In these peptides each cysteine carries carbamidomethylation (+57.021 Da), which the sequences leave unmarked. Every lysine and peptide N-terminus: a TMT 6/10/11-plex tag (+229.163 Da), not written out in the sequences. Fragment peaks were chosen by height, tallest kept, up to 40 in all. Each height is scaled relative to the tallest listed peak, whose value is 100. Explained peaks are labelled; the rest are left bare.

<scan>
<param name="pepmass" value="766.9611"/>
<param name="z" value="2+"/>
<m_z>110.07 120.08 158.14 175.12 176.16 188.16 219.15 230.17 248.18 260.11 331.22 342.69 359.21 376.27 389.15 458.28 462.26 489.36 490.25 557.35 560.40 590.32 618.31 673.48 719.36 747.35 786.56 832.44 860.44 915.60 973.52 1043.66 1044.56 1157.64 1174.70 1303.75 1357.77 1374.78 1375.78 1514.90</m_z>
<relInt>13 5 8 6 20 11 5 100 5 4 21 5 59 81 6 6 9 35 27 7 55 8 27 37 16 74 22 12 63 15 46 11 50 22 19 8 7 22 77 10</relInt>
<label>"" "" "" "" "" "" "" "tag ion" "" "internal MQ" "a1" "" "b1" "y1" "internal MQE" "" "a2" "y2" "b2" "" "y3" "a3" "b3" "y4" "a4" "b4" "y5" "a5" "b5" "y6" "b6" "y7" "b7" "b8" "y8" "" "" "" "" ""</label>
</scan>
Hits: {"EMQEIIAIK": "99%"}
Chemical formula: C63[13C]8H123N13[15N]2O19S
Matched intensity: 79%
Cleavages seen: 8 of 8
Protein: Mab-21-like HhH/H2TH-like domain-containing protein (NEMVEDRAFT_v1g199927, A7RP02)
Species: Nematostella vectensis
Measured neutral mass: 1531.908 Da
Residues whose order the peaks leave open: none

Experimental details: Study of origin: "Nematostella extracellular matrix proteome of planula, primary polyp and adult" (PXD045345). This sample is of Nematostella vectensis origin. Sample conditions: material: decellularized mesoglea (extracellular matrix). Proteins were cut into peptides with trypsin. The mass spectrometer used for acquisition was Q Exactive.